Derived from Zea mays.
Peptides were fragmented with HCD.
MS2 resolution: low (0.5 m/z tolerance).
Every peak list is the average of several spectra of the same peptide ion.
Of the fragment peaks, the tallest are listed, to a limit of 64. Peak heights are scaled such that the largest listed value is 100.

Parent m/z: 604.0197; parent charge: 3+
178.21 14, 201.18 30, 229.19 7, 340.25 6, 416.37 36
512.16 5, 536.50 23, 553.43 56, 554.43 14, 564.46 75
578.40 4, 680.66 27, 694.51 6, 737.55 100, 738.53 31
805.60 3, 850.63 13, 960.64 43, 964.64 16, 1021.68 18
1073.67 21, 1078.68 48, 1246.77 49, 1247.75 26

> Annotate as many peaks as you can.
416.37 = y4 | 553.43 = y5 | 737.55 = y7 | 850.63 = y8 | 964.64 = y10 | 1021.68 = y11 | 1078.68 = y12 | 1246.77 = y14 | 680.66 = y15++ | 564.46 = b5 | 960.64 = b11 | 1073.67 = b12 | 229.19 = y2-NH3 | 536.50 = a5 | 554.43 = y5 M+1 | 738.53 = y7 M+1 | 1247.75 = y14 M+1

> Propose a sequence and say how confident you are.
HLSLLPAGGGGILAHAVAR
Confidence: 99%
Next best: -